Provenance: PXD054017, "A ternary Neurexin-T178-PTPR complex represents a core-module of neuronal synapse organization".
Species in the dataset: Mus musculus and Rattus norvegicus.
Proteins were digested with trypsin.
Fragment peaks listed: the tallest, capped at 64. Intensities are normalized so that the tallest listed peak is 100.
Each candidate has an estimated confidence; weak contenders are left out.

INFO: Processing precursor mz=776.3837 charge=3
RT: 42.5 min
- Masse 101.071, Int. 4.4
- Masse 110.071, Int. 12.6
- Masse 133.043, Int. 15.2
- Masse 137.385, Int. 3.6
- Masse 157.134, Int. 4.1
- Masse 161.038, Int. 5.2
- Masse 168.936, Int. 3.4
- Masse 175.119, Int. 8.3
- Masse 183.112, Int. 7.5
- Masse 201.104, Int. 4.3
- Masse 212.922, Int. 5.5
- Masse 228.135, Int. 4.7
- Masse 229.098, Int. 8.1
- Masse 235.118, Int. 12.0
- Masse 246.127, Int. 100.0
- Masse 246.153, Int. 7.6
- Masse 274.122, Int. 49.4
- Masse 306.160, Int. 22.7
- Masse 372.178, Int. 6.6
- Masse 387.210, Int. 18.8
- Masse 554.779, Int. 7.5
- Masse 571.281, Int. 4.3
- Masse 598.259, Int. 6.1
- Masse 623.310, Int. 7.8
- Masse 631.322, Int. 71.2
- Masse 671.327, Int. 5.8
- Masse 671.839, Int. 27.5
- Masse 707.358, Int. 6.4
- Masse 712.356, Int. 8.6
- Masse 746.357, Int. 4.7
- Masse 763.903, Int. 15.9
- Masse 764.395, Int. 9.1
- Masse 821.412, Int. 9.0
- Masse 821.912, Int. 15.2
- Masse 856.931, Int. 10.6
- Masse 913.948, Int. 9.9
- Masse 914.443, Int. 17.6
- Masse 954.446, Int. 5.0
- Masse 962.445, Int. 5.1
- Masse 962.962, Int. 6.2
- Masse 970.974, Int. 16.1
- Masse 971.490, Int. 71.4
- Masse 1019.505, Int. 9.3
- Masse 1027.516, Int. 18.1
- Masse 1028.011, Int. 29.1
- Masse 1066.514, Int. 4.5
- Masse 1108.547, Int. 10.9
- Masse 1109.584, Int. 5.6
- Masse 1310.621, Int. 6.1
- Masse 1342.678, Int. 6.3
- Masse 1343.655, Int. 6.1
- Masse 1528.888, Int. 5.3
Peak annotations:
110.071 → H immonium
133.043 → a1
175.119 → y1
228.135 → int. LN
235.118 → int. PH
246.127 → a2
274.122 → b2
306.160 → y2
372.178 → int. PHH
387.210 → b3
554.779 → y9²⁺
598.259 → b5-NH3
623.310 → y10²⁺
631.322 → y5
671.839 → y11²⁺
707.358 → y12²⁺
712.356 → int. PHHPKD
746.357 → y6
763.903 → y13²⁺
821.412 → y14²⁺
821.912 → y14²⁺ M+1
856.931 → y15²⁺
913.948 → y16²⁺
914.443 → b8
962.445 → y17-NH3²⁺
970.974 → y17²⁺
971.490 → y8
1027.516 → y18²⁺
1028.011 → y18²⁺ M+1
1108.547 → y9
1342.678 → y11
Suggested sequence: C(cam)LLNNADLAPHHPKDPVEMR (99%)
Modifications: carbamidomethylation on C1
Elemental formula: C99H159N31O30S2
Monoisotopic mass: 2326.1311 Da
Mass error: -0.8 ppm
Intensity explained: 84%
Bond coverage: 15 of 19
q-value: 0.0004
Precursor neutral mass: 2326.129 Da
Residues whose order the peaks leave open: C1-L2, P13-K14, P16-E18